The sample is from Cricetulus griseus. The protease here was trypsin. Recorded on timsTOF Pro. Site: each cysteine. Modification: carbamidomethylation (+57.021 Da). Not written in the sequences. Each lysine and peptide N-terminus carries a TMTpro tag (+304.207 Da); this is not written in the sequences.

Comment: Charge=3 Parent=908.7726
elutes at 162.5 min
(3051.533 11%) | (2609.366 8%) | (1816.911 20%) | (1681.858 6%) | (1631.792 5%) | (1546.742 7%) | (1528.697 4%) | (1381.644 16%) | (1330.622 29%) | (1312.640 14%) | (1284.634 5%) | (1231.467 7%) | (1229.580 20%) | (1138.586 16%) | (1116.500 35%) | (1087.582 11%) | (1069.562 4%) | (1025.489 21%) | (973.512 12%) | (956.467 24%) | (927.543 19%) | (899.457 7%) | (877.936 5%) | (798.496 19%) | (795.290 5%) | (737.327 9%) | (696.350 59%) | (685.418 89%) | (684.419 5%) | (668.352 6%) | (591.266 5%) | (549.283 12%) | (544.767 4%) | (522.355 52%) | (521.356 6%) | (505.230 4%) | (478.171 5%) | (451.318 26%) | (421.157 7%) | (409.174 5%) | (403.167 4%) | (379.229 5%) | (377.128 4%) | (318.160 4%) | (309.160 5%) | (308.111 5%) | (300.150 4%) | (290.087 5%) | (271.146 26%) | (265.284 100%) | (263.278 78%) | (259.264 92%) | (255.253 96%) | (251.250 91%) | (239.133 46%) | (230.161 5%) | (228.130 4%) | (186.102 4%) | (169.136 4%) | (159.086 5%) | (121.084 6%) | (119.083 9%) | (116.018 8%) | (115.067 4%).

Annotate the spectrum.
451.318 (y1); 522.355 (y2); 685.418 (y3); 798.496 (y4); 927.543 (y5); 1087.582 (y6); 549.283 (b2); 696.350 (b3); 956.467 (b5); 1116.500 (b6); 1229.580 (b7); 1330.622 (b8); 1069.562 (y6-H2O); 668.352 (a3)

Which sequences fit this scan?
DEFPYCLTCFCELYAK
Assignment confidence: very strong, 99%

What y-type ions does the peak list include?
y1, y2, y3, y4, y5 and y6.